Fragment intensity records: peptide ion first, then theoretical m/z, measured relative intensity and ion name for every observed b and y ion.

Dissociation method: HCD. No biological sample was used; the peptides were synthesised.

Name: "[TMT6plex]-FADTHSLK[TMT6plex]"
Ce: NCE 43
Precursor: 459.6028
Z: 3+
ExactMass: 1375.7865
ms2:
- [664.350, 20, "b4+"]
- [576.392, 37, "y3+"]
- [563.303, 100, "b3+"]
- [489.360, 25, "y2+"]
- [448.276, 20, "b2+"]
- [444.724, 2, "b6++"]
- [401.208, 3, "b5++"]
- [377.239, 22, "b1+"]
- [376.276, 50, "y1+"]
- [357.229, 1, "y4++"]

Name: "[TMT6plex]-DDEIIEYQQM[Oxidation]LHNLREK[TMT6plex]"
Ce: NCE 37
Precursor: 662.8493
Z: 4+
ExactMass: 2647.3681
ms2:
- [1138.689, 2, "y7+"]
- [1107.541, 2, "b7+"]
- [1025.605, 4, "y6+"]
- [944.477, 22, "b6+"]
- [917.478, 2, "y12++"]
- [888.546, 4, "y5+"]
- [815.435, 23, "b5+"]
- [774.503, 2, "y4+"]
- [771.425, 2, "y10++"]
- [707.395, 2, "y9++"]
- [702.351, 73, "b4+"]
- [661.419, 2, "y3+"]
- [643.366, 2, "y8++"]
- [589.267, 100, "b3+"]
- [569.848, 11, "y7++"]
- [513.306, 11, "y6++"]
- [505.318, 6, "y2+"]
- [460.224, 32, "b2+"]
- [444.777, 7, "y5++"]
- [387.755, 2, "y4++"]
- [376.276, 12, "y1+"]
- [345.197, 4, "b1+"]

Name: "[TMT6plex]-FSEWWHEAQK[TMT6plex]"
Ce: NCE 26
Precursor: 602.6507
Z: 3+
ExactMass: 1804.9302
ms2:
- [965.472, 54, "b5+"]
- [841.473, 23, "y5+"]
- [779.393, 40, "b4+"]
- [715.838, 15, "b9++"]
- [715.357, 7, "y9++"]
- [704.414, 82, "y4+"]
- [651.809, 33, "b8++"]
- [616.290, 100, "b7++"]
- [607.319, 11, "y7++"]
- [593.313, 20, "b3+"]
- [575.371, 83, "y3+"]
- [551.769, 59, "b6++"]
- [514.280, 5, "y6++"]
- [504.334, 38, "y2+"]
- [421.240, 65, "y5++"]
- [377.239, 5, "b1+"]
- [376.276, 30, "y1+"]

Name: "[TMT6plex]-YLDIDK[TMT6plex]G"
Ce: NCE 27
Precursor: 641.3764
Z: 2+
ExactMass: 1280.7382
ms2:
- [889.519, 17, "y6+"]
- [849.456, 61, "b5+"]
- [776.435, 18, "y5+"]
- [734.429, 7, "b4+"]
- [661.408, 71, "y4+"]
- [621.345, 79, "b3+"]
- [603.860, 27, "b6++"]
- [548.324, 11, "y3+"]
- [506.318, 19, "b2+"]
- [433.297, 100, "y2+"]
- [393.234, 28, "b1+"]

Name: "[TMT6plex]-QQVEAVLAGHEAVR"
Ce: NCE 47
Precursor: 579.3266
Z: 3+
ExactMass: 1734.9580
ms2:
- [1022.574, 2, "y10+"]
- [951.537, 2, "y9+"]
- [884.504, 8, "b6+"]
- [852.469, 11, "y8+"]
- [785.435, 37, "b5+"]
- [739.385, 21, "y7+"]
- [714.398, 67, "b4+"]
- [668.347, 16, "y6+"]
- [611.326, 6, "y5+"]
- [585.356, 39, "b3+"]
- [486.287, 100, "b2+"]
- [474.267, 25, "y4+"]
- [370.196, 4, "y7++"]
- [358.229, 54, "b1+"]
- [345.224, 30, "y3+"]
- [334.677, 5, "y6++"]
- [306.167, 16, "y5++"]
- [274.187, 6, "y2+"]
- [175.119, 47, "y1+"]

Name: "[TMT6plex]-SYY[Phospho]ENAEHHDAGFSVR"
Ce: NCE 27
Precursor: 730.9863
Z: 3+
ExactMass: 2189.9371
ms2:
- [1303.519, 9, "b8+"]
- [1166.460, 48, "b7+"]
- [1037.418, 17, "b6+"]
- [1025.491, 15, "y9+"]
- [966.381, 11, "b5+"]
- [915.870, 13, "b13++"]
- [888.432, 64, "y8+"]
- [852.338, 14, "b4+"]
- [842.336, 11, "b12++"]
- [813.825, 22, "b11++"]
- [778.306, 73, "b10++"]
- [751.373, 66, "y7+"]
- [720.793, 50, "b9++"]
- [670.311, 25, "y12++"]
- [652.263, 68, "b8++"]
- [636.346, 56, "y6+"]
- [613.289, 23, "y11++"]
- [577.771, 13, "y10++"]
- [565.309, 12, "y5+"]
- [513.249, 100, "y9++"]
- [444.720, 59, "y8++"]
- [274.187, 6, "y2+"]
- [175.119, 32, "y1+"]

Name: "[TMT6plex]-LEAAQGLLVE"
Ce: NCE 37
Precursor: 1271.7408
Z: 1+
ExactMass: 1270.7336
ms2:
- [1124.688, 4, "b9+"]
- [1025.619, 20, "b8+"]
- [912.535, 50, "b7+"]
- [799.451, 94, "b6+"]
- [742.430, 56, "b5+"]
- [614.371, 65, "b4+"]
- [543.334, 85, "b3+"]
- [472.297, 100, "b2+"]
- [343.254, 40, "b1+"]
- [247.129, 2, "y2+"]

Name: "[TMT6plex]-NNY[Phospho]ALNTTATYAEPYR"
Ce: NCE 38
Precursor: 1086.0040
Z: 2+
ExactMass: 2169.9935
ms2:
- [1996.889, 2, "b15+"]
- [1827.795, 3, "y15+"]
- [1736.773, 2, "b13+"]
- [1713.752, 2, "y14+"]
- [1470.722, 12, "y13+"]
- [1399.685, 10, "y12+"]
- [1286.601, 15, "y11+"]
- [1272.582, 2, "b9+"]
- [1172.558, 13, "y10+"]
- [1100.498, 4, "b7+"]
- [1071.510, 12, "y9+"]
- [999.450, 16, "b6+"]
- [970.463, 13, "y8+"]
- [899.426, 12, "y7+"]
- [885.407, 19, "b5+"]
- [798.378, 12, "y6+"]
- [772.323, 23, "b4+"]
- [701.286, 23, "b3+"]
- [635.315, 13, "y5+"]
- [564.278, 12, "y4+"]
- [458.256, 30, "b2+"]
- [435.235, 100, "y3+"]
- [344.213, 42, "b1+"]
- [338.182, 2, "y2+"]
- [175.119, 38, "y1+"]